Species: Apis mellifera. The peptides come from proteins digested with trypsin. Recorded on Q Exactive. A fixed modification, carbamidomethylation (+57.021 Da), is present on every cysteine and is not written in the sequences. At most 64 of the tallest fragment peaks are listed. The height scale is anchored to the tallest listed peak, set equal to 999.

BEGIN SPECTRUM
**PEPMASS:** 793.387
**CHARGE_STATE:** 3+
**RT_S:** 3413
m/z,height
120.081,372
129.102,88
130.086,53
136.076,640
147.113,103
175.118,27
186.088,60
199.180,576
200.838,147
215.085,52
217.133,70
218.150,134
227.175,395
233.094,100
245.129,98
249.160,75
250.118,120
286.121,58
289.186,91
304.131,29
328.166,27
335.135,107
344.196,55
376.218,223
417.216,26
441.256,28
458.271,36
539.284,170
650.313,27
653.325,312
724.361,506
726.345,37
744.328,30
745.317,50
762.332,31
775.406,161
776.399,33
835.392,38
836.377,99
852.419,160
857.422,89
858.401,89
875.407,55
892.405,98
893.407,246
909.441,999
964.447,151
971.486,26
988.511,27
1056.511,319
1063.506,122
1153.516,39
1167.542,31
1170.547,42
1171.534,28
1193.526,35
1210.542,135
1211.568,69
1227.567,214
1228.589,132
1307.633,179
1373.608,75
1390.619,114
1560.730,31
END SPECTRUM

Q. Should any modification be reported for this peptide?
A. No, there is none to report.

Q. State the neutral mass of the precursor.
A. Evaluating 3 × (m/z − 1.00728) gives 2377.139 Da.

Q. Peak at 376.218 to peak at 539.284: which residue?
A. The step is 163.066; tyrosine (Y) has residue mass 163.063 and matches it.

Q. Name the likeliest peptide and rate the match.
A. IIMTASNSGLYGNFGQANYSAAK
Match confidence: confident, 99%

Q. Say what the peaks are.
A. imm F (120.081), y1-H2O+ (129.102), y1-NH3+ (130.086), imm Y (136.076), y1+ (147.113), int(GQ) (186.088), a2+ (199.180), int(MT-H2O) (215.085), y2+ (218.150), b2+ (227.175), int(MT) (233.094), int(IM) (245.129), int(MTA-H2O) (286.121), y3+ (289.186), int(MTA) (304.131), int(YGN) (335.135), y4+ (376.218), int(IMTA) (417.216), b4-H2O+ (441.256), y5+ (539.284), y6+ (653.325), y7+ (724.361), y8-NH3+ (835.392), y8+ (852.419), b9-H2O+ (857.422), b9-NH3+ (858.401), y9+ (909.441), b10-NH3+ (971.486), b10+ (988.511), y10+ (1056.511), y11-NH3+ (1153.516), y11+ (1170.547), y12-NH3+ (1210.542), y12+ (1227.567), y13-NH3+ (1373.608), y15+ (1560.730)

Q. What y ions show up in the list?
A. y1, y2, y3, y4, y5, y6, y7, y8, y9, y10, y11, y12 and y15.

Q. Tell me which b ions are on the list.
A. b2 and b10.